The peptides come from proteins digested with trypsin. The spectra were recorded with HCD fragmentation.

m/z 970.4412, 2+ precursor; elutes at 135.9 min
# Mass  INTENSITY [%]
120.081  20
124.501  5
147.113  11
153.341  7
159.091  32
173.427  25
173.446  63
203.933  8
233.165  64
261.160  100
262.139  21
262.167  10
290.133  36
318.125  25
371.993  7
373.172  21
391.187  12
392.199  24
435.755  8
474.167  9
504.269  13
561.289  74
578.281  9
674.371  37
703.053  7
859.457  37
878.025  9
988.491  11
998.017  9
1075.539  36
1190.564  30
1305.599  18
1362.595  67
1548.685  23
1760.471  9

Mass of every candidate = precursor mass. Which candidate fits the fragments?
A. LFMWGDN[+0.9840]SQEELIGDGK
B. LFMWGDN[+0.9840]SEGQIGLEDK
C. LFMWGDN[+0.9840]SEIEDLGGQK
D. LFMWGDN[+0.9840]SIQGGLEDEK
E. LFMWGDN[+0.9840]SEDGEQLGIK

The peptide is LFMWGDN[+0.9840]SEGQIGLEDK (B). Matching b and y ions: 10 for A, 16 for B, 11 for C, 11 for D and 11 for E.

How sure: very high
Explained peaks: [(261.160, "b2+"), (561.289, "y5+"), (1362.595, "y13+"), (233.165, "a2+"), (674.371, "y6+"), (859.457, "y8+"), (1075.539, "y10+"), (290.133, "int. MW-CO"), (159.091, "immonium W"), (1190.564, "y11+"), (318.125, "int. MW"), (392.199, "b3+"), (1548.685, "y14+"), (262.139, "y2+"), (373.172, "y3-H2O+"), (120.081, "immonium F"), (1305.599, "y12+"), (504.269, "y4+"), (391.187, "y3+"), (988.491, "y9+"), (147.113, "y1+"), (578.281, "b4+")]